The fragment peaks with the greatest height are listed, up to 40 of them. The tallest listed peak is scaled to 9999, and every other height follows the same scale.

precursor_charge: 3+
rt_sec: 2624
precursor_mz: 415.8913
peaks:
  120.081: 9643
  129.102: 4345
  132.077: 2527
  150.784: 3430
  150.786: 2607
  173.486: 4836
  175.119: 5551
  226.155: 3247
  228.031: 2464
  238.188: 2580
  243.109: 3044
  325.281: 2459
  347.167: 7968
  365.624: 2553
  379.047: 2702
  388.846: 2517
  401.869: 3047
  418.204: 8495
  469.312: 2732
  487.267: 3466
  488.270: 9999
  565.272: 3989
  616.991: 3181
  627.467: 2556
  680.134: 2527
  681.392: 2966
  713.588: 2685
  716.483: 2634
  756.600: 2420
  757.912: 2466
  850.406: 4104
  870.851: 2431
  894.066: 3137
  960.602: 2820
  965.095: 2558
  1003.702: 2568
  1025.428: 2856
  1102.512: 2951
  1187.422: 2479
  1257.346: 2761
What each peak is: y1+ = 175.119, y3+ = 347.167, y4+ = 418.204, y5+ = 565.272, y8+ = 850.406, b7+ = 681.392, F immonium = 120.081
Leading candidate: LGPKPSTFAGDR (prob. 0.90)
Mods: none | Elemental formula: C55H88N16O17 | Theoretical neutral mass: 1244.6513 Da | Mass error: +0.6 ppm | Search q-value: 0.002 | Source protein: peptidylprolyl isomerase (CHLRE_12g534700v5, A0A2K3D521) | Organism: Chlamydomonas reinhardtii | Residues whose order the peaks leave open: L1-K4, P5-T7, G10-D11

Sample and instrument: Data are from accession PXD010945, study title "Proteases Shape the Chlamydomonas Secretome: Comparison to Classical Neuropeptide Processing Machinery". Origin (species): Chlamydomonas reinhardtii. Experimental condition: material: soluble secretome of mating gametes; extract: SDS-PAGE gel slice, tryptic digest. The proteins were cleaved with trypsin. The data come from Orbitrap Fusion.